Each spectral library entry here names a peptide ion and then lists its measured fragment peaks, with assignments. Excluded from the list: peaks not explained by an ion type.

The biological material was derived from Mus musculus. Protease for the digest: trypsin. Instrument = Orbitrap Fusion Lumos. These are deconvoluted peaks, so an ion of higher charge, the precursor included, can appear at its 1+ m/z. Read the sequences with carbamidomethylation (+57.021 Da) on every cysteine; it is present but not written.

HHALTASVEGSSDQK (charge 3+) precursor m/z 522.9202
peak 147.113 / 13 y1; peak 257.162 / 14 y2-H2O; peak 258.146 / 26 y2-NH3; peak 271.647 / 13 b5-H2O²⁺; peak 275.125 / 27 b2; peak 275.173 / 16 y2; peak 328.153 / 11 b3-H2O; peak 346.163 / 14 b3;
peak 390.202 / 12 y3; peak 459.247 / 17 b4; peak 477.240 / 21 y14³⁺; peak 542.287 / 21 b5-H2O; peak 560.297 / 16 b5; peak 564.267 / 13 y5; peak 621.286 / 58 y6; peak 631.332 / 17 b6;
peak 700.355 / 100 b7-H2O; peak 718.364 / 24 b7; peak 732.319 / 26 y7-H2O; peak 750.328 / 54 y7
Certainty: almost certain

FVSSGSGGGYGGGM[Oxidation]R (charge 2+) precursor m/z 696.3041
peak 175.071 / 4 internal SS; peak 187.108 / 5 internal VS; peak 219.150 / 81 a2; peak 247.145 / 25 b2; peak 316.168 / 7 b3-H2O; peak 334.177 / 4 b3; peak 429.220 / 7 y5-CH4SO; peak 436.199 / 4 y4;
peak 493.222 / 16 y5; peak 573.238 / 5 y13²⁺; peak 649.305 / 4 y7-CH4SO; peak 656.281 / 4 y6; peak 706.332 / 12 y8-CH4SO; peak 713.308 / 9 y7; peak 763.352 / 23 y9-CH4SO; peak 770.330 / 13 y8;
peak 827.351 / 20 y9; peak 850.383 / 13 y10-CH4SO; peak 907.402 / 29 y11-CH4SO; peak 914.382 / 12 y10; peak 971.405 / 22 y11; peak 994.437 / 22 y12-CH4SO; peak 995.427 / 4 b12-H2O; peak 1058.433 / 15 y12;
peak 1081.469 / 100 y13-CH4SO; peak 1127.461 / 5 y13-H2O; peak 1145.468 / 60 y13
Certainty: almost certain